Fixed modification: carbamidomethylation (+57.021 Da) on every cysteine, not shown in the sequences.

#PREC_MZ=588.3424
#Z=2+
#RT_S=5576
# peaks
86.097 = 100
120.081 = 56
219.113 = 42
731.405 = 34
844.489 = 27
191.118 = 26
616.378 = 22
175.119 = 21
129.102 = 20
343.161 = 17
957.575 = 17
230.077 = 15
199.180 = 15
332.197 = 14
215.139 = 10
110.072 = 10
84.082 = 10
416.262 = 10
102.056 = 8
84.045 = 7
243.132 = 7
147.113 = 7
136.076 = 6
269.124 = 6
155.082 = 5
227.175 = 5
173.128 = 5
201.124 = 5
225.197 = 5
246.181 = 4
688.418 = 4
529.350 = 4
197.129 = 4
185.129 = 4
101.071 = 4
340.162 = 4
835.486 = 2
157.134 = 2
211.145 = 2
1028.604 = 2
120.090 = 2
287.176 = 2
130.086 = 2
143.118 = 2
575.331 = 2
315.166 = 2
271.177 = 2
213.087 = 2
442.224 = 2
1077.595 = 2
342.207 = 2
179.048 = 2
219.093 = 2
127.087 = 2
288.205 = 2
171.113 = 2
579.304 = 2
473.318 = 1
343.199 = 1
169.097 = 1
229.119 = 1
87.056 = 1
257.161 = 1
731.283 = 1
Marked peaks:
imm. L/I 86.097
imm. F 120.081
internal LG-CO 143.118
internal AL-CO 157.134
internal LG 171.113
internal SL-CO 173.128
y1 175.119
internal AL 185.129
a2 191.118
internal LL-CO 199.180
internal SL 201.124
b2 219.113
internal LL 227.175
internal LD 229.119
y2-NH3 271.177
y2 288.205
b3 332.197
y4 416.262
y5 529.350
y6 616.378
y7 731.405
y8 844.489
y9 957.575
y10 1028.604
Peptide candidates: {"FALLDSLGALR": "almost certain, 99%"}
Molecular formula: C54H90N14O15 | Theoretical neutral mass: 1174.6710 Da | Precursor error: -0.6 ppm | Bond coverage: 9 of 10 | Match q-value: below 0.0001 | Precursor neutral mass: 1174.670 Da

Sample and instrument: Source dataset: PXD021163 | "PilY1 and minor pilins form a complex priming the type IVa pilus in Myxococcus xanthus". The sample material stems from Myxococcus xanthus DK 1622. Experimental condition: strain: DK1622 derivative. The digest was prepared with trypsin. Data were collected on Q Exactive.